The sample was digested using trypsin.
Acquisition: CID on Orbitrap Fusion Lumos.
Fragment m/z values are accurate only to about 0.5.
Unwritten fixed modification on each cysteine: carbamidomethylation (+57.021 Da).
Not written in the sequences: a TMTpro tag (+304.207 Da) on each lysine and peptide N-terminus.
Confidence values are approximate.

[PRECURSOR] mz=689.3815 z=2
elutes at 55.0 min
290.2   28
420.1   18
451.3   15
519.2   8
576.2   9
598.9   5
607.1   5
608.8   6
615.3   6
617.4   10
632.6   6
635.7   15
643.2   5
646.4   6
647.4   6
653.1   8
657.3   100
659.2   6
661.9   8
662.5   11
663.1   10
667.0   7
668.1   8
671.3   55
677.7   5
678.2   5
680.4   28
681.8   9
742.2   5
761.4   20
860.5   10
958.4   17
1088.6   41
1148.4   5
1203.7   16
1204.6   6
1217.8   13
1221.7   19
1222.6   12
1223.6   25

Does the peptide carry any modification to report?
No modifications to list.

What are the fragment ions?
m/z 290.2: y2
m/z 617.4: y5
m/z 958.4: y8
m/z 420.1: b1
m/z 519.2: b2
m/z 632.6: b3
m/z 761.4: b4
m/z 860.5: b5
m/z 1088.6: b7
m/z 1203.7: b8
m/z 680.4: precursor-H2O^2
m/z 1204.6: b8 isotope

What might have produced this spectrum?
#1 DVLEVLDDR (0.99)

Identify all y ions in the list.
y2, y5 and y8.

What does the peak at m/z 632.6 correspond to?
The ion b3 gives the peak at m/z 632.6; it corresponds to the first 3 residues (DVL), charge 1+.

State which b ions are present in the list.
b1, b2, b3, b4, b5, b7 and b8.